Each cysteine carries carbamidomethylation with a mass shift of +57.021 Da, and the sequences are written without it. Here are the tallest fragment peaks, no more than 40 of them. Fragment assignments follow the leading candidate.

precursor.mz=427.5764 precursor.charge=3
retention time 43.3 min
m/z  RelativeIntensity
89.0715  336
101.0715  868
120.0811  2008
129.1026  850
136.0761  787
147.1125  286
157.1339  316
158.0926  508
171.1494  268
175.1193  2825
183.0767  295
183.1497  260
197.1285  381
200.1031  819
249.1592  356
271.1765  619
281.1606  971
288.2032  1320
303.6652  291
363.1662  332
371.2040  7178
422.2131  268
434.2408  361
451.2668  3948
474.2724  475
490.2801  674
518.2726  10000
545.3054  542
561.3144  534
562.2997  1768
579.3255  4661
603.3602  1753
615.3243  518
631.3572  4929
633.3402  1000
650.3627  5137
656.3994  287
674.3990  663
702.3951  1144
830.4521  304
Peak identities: 101.0715 is Q immonium, 120.0811 is b2-NH3 2+, 136.0761 is Y immonium, 158.0926 is y1-NH3, 175.1193 is y1, 200.1031 is internal AQ, 271.1765 is y2-NH3, 288.2032 is y2, 363.1662 is internal AQY, 371.2040 is b3, 434.2408 is y3-NH3, 451.2668 is y3, 490.2801 is a4, 518.2726 is b4, 561.3144 is y4-H2O, 562.2997 is y4-NH3, 579.3255 is y4, 603.3602 is a5, 631.3572 is b5, 633.3402 is y5-NH3, 650.3627 is y5, 674.3990 is a6, 702.3951 is b6, 830.4521 is b7
Assignment: RVDFLAQYLR, very strong
Molecular formula: C59H93N17O15; Theoretical neutral mass: 1279.7037 Da; Mass error: +2.9 ppm; Bond coverage: 7 of 9; Measured neutral mass: 1279.707 Da

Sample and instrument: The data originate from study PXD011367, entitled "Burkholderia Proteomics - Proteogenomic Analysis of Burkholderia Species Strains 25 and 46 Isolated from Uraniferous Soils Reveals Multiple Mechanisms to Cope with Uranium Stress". In terms of species, the sample is from Burkholderia sp. H5.7(2011). Conditions of this sample: strain: SRS-46; genome: SAMN08567954; material: cells; treatment: untreated (no uranium); dose: 0 µM uranium; time: 1 day; medium: 4 M medium with 0.04% yeast extract. The proteins underwent trypsin digestion. Acquisition was done on Q Exactive.